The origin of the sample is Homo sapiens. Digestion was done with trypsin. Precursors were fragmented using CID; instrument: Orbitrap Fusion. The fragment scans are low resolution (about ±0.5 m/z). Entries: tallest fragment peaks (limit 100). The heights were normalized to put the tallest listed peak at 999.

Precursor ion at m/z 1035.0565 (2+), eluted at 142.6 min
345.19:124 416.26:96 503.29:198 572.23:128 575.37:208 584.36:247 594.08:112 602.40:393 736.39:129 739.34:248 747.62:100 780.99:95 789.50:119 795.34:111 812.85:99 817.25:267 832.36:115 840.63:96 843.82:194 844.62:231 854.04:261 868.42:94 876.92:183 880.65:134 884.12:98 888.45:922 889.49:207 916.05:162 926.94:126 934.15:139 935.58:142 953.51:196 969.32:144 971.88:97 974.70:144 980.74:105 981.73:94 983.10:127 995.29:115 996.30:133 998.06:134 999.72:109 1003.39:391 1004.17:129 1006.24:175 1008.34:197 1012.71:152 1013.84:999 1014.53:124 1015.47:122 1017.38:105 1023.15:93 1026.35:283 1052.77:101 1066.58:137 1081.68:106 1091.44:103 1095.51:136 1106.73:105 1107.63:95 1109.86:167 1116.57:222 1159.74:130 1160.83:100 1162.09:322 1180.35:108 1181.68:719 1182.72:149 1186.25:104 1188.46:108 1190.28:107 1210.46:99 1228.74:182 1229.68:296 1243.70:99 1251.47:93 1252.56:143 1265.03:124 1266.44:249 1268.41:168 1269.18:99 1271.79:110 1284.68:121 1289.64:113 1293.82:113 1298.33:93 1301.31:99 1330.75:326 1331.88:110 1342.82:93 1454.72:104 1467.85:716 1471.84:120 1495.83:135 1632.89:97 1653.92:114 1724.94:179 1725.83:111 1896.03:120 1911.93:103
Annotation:
y5: 575.37
y8 +ALE: 888.45
y9 +D: 1003.39
y10 +L: 1116.57
y11 +L: 1229.68
y12 +T: 1330.75
y13 +H: 1467.85
y15 +SV: 1653.92
y16 +A: 1724.94
b1 +[+229.1629]-D: 345.19
b2 +A: 416.26
b3 +S: 503.29
b4 +V: 602.40
b5 +H: 739.34
b7 +TL: 953.51
b8 +L: 1066.58
b9 +D: 1181.68
b4-H2O: 584.36
b7-H2O: 935.58
parent-H2O^2: 1026.35
y8+i: 889.49
b9+i: 1182.72
y12+i: 1331.88
y16+i: 1725.83
Shortlist:
- [+229.1629]-DASVHTLLDALETLGER | very strong, 99%
Calculated monoisotopic mass: 2068.1003 Da | Error: -0.9 ppm | Explained intensity: 38% | Cleavages seen: 10 of 16 | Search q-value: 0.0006 | From protein: Tumor necrosis factor receptor superfamily member 10B (TNFRSF10B, O14763) | Location: 396-412 | Organism: Homo sapiens | Precursor neutral mass: 2068.098 Da